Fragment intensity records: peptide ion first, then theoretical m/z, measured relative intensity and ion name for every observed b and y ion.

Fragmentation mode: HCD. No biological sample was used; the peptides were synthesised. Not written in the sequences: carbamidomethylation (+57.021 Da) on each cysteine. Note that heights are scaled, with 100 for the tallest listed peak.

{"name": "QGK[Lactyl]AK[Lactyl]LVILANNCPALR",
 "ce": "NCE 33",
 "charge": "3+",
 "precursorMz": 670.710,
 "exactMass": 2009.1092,
 "masses": [175.119, 186.087, 228.650, 288.203, 329.182, 359.240, 385.724, 386.203, 435.258, 456.293, 457.241, 491.800, 616.324, 657.357, 770.441, 869.509, 982.593, 1095.677],
 "heights": [53, 5, 2, 60, 38, 7, 30, 15, 24, 80, 23, 8, 23, 56, 96, 100, 38, 3],
 "label": ["y_1", "b_2", "y_4²⁺", "y_2", "b_5²⁺", "y_3", "b_6²⁺", "b_3", "b_7²⁺", "y_4", "b_4", "b_8²⁺", "y_5", "b_5", "b_6", "b_7", "b_8", "b_9"]}

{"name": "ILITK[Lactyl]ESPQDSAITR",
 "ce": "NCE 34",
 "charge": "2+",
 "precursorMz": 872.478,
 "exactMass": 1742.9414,
 "masses": [175.119, 227.175, 276.167, 340.259, 389.251, 441.307, 460.288, 487.749, 547.320, 662.347, 790.405, 887.458, 974.490, 1103.533, 1303.649, 1404.697, 1517.781],
 "heights": [19, 77, 11, 7, 7, 6, 6, 2, 39, 6, 7, 90, 100, 83, 38, 54, 17],
 "label": ["y_1", "b_2", "y_2", "b_3", "y_3", "b_4", "y_4", "y_9²⁺", "y_5", "y_6", "y_7", "y_8", "y_9", "y_10", "y_11", "y_12", "y_13"]}

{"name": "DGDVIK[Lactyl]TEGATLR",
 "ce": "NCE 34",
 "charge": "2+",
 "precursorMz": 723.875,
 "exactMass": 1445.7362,
 "masses": [173.056, 175.119, 288.083, 288.203, 387.151, 389.251, 401.203, 460.288, 500.235, 517.309, 646.352, 747.400, 947.516, 1060.600, 1159.668],
 "heights": [9, 29, 76, 3, 34, 7, 3, 3, 5, 22, 22, 75, 100, 57, 7],
 "label": ["b_2", "y_1", "b_3", "y_2", "b_4", "y_3", "b_7²⁺", "y_4", "b_5", "y_5", "y_6", "y_7", "y_8", "y_9", "y_10"]}